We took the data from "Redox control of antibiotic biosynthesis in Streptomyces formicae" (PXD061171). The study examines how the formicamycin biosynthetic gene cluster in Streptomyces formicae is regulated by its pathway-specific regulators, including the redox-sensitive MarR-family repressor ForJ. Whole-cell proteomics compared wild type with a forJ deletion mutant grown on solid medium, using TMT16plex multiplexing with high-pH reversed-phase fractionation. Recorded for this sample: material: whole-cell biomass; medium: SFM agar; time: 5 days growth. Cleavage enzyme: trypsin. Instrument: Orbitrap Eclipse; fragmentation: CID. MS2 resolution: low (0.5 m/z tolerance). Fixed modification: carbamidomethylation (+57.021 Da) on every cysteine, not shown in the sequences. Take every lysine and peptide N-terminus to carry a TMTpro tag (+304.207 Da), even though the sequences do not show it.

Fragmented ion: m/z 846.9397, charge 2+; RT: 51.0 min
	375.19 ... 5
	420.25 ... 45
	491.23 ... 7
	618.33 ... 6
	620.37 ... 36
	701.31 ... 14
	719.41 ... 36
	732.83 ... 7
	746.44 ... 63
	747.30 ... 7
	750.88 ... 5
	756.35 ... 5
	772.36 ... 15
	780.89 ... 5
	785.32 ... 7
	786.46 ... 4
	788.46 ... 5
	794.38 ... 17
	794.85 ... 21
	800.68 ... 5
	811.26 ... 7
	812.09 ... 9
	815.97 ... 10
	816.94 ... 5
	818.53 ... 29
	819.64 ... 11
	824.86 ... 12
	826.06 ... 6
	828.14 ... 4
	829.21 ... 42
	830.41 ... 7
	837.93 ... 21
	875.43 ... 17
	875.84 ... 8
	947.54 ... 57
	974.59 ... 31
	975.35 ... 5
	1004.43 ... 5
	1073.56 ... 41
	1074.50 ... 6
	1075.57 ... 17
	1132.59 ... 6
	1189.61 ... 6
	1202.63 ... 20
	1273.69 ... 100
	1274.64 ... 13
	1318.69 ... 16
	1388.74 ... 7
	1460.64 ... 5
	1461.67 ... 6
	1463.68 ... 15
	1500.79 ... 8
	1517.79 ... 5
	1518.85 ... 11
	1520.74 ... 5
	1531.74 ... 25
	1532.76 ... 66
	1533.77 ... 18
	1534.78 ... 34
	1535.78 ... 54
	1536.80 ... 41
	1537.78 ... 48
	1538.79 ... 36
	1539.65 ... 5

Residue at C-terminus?
R (arginine).

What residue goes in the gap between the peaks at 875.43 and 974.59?
The distance between the peaks is 99.16, which fits the residue mass of valine (V), 99.07.

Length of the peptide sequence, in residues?
Its length is 14 residues.

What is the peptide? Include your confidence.
1) DAEVVEGAGGETVR (prob. 99%)

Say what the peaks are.
375.19 y3 | 420.25 b1 | 491.23 b2 | 618.33 y6 | 620.37 b3 | 701.31 b4-H2O | 719.41 b4 | 746.44 y8 | 747.30 y8 13C | 818.53 b5 | 819.64 b5 13C | 837.93 parent-H2O(2+) | 875.43 y9 | 947.54 b6 | 974.59 y10 | 1004.43 b7 | 1073.56 y11 | 1074.50 y11 13C | 1075.57 b8 | 1132.59 b9 | 1189.61 b10 | 1202.63 y12 | 1273.69 y13 | 1274.64 y13 13C | 1318.69 b11 | 1500.79 b13-H2O | 1518.85 b13

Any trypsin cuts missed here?
Missed cleavages: none.

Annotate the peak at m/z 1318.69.
The peak at m/z 1318.69 comes from b11, that is, the first 11 residues (DAEVVEGAGGE), charge 1+.

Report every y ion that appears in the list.
y3, y6, y8, y9, y10, y11, y12 and y13.